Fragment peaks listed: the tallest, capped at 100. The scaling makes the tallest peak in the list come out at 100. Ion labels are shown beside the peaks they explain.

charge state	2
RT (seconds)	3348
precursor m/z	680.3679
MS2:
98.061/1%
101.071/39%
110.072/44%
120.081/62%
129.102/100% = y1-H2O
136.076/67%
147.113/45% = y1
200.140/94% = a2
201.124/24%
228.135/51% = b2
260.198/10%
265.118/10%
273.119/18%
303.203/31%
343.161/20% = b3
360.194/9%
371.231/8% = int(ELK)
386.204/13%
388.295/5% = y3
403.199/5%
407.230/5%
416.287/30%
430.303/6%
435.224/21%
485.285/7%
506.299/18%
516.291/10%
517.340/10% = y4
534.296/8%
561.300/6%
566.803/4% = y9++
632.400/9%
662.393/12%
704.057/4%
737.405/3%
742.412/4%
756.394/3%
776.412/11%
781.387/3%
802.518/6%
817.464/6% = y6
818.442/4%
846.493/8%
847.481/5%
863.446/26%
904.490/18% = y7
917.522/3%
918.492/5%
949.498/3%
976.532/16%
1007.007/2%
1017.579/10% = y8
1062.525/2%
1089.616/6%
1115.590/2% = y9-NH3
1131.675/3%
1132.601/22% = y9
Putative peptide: NLDLSWNELKK
Assignment confidence: confident
Next best: nothing close
Calculated monoisotopic mass: 1358.7194 Da; Intensity explained: 40%; Cleavages seen: 7 of 10; Protein: Nuclear pore complex protein Nup160 (Nup160, Q9Z0W3); Position in protein: 452-462; Protein's organism: Mus musculus; Order taken from the database: N1-L2, W6-N7, L9-K10

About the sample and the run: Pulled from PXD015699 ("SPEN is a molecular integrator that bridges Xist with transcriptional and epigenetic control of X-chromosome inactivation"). organism=Mus musculus. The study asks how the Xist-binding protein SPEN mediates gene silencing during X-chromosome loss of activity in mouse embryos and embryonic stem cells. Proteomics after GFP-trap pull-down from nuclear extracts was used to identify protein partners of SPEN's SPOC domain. Sample conditions: material: nuclear extract; extract: GFP-trap immunoprecipitate. The proteins had been digested by trypsin. MS instrument: Q Exactive HF-X | fragmentation: HCD.